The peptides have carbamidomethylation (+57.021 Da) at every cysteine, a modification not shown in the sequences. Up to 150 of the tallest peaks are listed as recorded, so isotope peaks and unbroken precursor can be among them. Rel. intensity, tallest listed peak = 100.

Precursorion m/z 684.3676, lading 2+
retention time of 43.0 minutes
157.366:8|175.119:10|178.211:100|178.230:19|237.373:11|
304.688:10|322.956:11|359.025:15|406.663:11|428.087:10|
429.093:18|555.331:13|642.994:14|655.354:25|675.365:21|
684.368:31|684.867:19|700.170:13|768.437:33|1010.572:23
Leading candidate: EEVK[GG]LETHIR (prob. 99%)
Precursor mass error: +0.1 ppm; Protein's organism: Homo sapiens; Observed mass: 1366.721 Da; Order not shown by the fragments: E6-I9
Marked peaks: 768.437 -> y6 | 684.368 -> p^2+ | 655.354 -> y5 | 1010.572 -> y7 | 675.365 -> p-H2O^2+ | 684.867 -> p^2+ isotope | 555.331 -> y8^2+ | 175.119 -> y1

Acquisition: Sample: Homo sapiens. Experimental condition: strain: HEK293T; material: cells; genotype: mysterin RING finger mutant (H4014N) overexpression; extract: K-ε-GG ubiquitin remnant peptide enrichment. The digest was prepared with trypsin. Spectra from Orbitrap Fusion Lumos, fragmentation method HCD.